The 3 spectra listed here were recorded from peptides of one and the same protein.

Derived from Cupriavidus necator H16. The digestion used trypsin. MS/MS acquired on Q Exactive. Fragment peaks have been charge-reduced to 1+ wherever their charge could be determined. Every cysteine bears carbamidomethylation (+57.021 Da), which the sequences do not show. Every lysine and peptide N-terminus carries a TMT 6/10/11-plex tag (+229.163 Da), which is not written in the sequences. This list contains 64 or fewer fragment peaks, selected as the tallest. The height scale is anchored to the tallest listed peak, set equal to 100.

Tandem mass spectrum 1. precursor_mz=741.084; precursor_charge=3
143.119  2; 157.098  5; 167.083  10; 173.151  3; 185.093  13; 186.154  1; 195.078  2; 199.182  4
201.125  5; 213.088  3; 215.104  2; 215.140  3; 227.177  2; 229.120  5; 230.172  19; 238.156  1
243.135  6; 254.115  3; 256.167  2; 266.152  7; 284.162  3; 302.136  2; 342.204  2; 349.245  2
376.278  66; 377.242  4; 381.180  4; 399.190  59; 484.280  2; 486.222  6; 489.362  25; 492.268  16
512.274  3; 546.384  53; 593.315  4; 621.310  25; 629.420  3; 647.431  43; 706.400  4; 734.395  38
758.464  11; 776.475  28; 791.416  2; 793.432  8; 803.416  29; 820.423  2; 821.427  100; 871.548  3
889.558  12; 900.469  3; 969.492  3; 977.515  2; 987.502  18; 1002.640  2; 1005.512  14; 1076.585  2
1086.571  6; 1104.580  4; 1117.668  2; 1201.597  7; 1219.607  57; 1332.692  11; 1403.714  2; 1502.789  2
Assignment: FDELSPSVDLLETGIK
Estimated confidence: very high, 99%
Annotation: 157.098 [internal-SP-CO], 167.083 [internal-SP-H2O], 185.093 [internal-SP], 199.182 [internal-LL-CO], 201.125 [internal-LS], 215.104 [internal-VD], 215.140 [internal-EL-CO], 227.177 [internal-LL], 229.120 [internal-DL], 230.172 [whole tag], 243.135 [internal-EL], 266.152 [internal-PSV-H2O], 284.162 [internal-PSV], 302.136 [internal-SVD], 342.204 [internal-DLL], 349.245 [a1], 376.278 [y1], 377.242 [b1], 399.190 [internal-PSVD], 489.362 [y2], 492.268 [b2], 512.274 [internal-PSVDL], 546.384 [y3], 593.315 [a3], 621.310 [b3], 629.420 [y4-H2O], 647.431 [y4], 706.400 [a4], 734.395 [b4], 758.464 [y5-H2O], 776.475 [y5], 793.432 [a5], 803.416 [b5-H2O], 821.427 [b5], 871.548 [y6-H2O], 889.558 [y6], 900.469 [b6-H2O], 977.515 [a7], 987.502 [b7-H2O], 1002.640 [y7], 1005.512 [b7], 1076.585 [a8], 1086.571 [b8-H2O], 1104.580 [b8], 1117.668 [y8], 1201.597 [b9-H2O], 1219.607 [b9], 1332.692 [b10]

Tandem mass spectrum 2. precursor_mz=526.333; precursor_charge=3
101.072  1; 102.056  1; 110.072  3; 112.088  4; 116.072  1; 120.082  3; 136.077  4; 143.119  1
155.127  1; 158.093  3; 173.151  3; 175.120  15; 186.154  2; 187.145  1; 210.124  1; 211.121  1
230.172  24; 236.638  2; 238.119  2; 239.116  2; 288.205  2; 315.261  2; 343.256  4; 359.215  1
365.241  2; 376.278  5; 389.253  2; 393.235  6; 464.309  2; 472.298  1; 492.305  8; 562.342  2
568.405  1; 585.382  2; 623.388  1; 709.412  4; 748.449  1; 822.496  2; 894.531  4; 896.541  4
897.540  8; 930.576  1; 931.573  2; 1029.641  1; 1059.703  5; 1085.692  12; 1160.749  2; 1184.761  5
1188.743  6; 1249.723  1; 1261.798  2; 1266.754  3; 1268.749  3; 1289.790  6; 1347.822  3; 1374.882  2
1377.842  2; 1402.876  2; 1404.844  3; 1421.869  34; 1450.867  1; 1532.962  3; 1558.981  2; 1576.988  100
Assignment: YVPLKETIR
Estimated confidence: very high, 98%
Annotation: 102.056 [E immonium], 112.088 [R-NH3 immonium], 136.077 [Y immonium], 158.093 [y1-NH3], 175.120 [y1], 230.172 [whole tag], 288.205 [y2], 365.241 [a1], 389.253 [y3], 393.235 [b1], 464.309 [a2], 492.305 [b2], 568.405 [internal-PLK], 1059.703 [b5], 1085.692 [y7], 1160.749 [a6], 1184.761 [y8], 1188.743 [b6], 1261.798 [a7], 1289.790 [b7], 1374.882 [a8], 1402.876 [b8], 1576.988 [precursor]

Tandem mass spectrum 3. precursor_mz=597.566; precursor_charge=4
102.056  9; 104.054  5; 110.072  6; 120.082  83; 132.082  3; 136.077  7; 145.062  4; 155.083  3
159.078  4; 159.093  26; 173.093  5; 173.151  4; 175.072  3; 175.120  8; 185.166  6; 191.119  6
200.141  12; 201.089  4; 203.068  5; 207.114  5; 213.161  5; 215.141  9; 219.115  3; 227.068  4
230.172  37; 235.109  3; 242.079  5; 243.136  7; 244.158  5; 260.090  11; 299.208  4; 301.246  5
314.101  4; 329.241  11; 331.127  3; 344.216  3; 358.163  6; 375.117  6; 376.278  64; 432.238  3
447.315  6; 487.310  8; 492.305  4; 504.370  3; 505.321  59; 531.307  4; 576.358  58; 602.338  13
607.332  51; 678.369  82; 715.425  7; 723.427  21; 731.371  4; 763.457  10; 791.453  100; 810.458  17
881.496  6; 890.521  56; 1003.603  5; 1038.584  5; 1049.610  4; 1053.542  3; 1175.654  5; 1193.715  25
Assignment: VYDALVLEDSGDASFAEK
Estimated confidence: very high, 99%
Annotation: 102.056 [E immonium], 120.082 [F immonium], 136.077 [Y immonium], 145.062 [internal-SG], 159.078 [internal-AS], 173.093 [internal-AE-CO], 175.072 [internal-DS-CO], 185.166 [internal-LV-CO], 191.119 [internal-FA-CO], 201.089 [internal-AE], 203.068 [internal-DS], 207.114 [internal-SF-CO], 213.161 [internal-LV], 215.141 [internal-LE-CO], 219.115 [internal-FA], 230.172 [whole tag], 235.109 [internal-SF], 242.079 [internal-DSG-H2O], 243.136 [internal-LE], 244.158 [y2-H2O^2+], 260.090 [internal-DSG], 301.246 [a1], 329.241 [b1], 331.127 [internal-SGDA], 358.163 [internal-LED], 375.117 [internal-DSGD], 376.278 [y1], 487.310 [y2-H2O], 492.305 [b2], 505.321 [y2], 576.358 [y3], 607.332 [b3], 678.369 [b4], 723.427 [y4], 763.457 [a5], 791.453 [b5], 810.458 [y5], 881.496 [y6], 890.521 [b6], 1003.603 [b7], 1053.542 [y8]

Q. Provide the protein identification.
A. ATP synthase subunit beta (atpD, Q0K5M7).

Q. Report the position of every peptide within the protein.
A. VYDALVLEDSGDASFAEK (26-43), FDELSPSVDLLETGIK (123-138), YVPLKETIR (424-432).

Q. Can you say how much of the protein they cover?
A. Of the 467 residues in the protein, the peptides cover 43, or 9%.